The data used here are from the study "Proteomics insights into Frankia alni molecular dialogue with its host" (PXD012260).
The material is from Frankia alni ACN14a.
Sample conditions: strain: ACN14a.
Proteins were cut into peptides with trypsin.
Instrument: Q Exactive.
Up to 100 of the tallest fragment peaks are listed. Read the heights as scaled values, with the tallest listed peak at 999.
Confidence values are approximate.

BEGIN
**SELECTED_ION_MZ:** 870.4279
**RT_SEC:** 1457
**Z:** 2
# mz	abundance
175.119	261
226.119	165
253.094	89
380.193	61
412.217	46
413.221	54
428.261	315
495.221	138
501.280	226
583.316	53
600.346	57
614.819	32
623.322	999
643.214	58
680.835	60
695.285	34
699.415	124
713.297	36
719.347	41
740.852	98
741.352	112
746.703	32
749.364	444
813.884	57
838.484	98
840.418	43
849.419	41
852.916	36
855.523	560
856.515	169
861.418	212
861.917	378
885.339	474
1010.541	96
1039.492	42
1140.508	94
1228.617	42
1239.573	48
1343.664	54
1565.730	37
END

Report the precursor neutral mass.
Mass (neutral) 1738.841 Da, computed as (m/z − 1.00728) × 2.

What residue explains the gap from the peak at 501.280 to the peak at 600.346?
Gap 99.066: valine (V), residue mass 99.068.

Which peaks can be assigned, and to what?
175.119 -> y1, 501.280 -> y5, 600.346 -> y6, 855.523 -> y8, 428.261 -> y8++, 623.322 -> y12++, 680.835 -> y13++, 749.364 -> y14++, 813.884 -> y15++, 380.193 -> b3, 495.221 -> b4, 713.297 -> b6, 885.339 -> b8, 1140.508 -> b10, 1239.573 -> b11, 1565.730 -> b15, 583.316 -> y6-NH3, 838.484 -> y8-NH3, 1010.541 -> y10-NH3, 1228.617 -> y12-NH3, 740.852 -> y14-NH3++, 695.285 -> b6-H2O, 861.418 -> precursor-H2O++, 861.917 -> precursor-NH3++, 253.094 -> HD internal, 741.352 -> y14-NH3++ iso1

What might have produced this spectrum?
1. IEHDSMGDVRVPASAR | 99%

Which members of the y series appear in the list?
y1, y5, y6, y8, y12, y13, y14 and y15.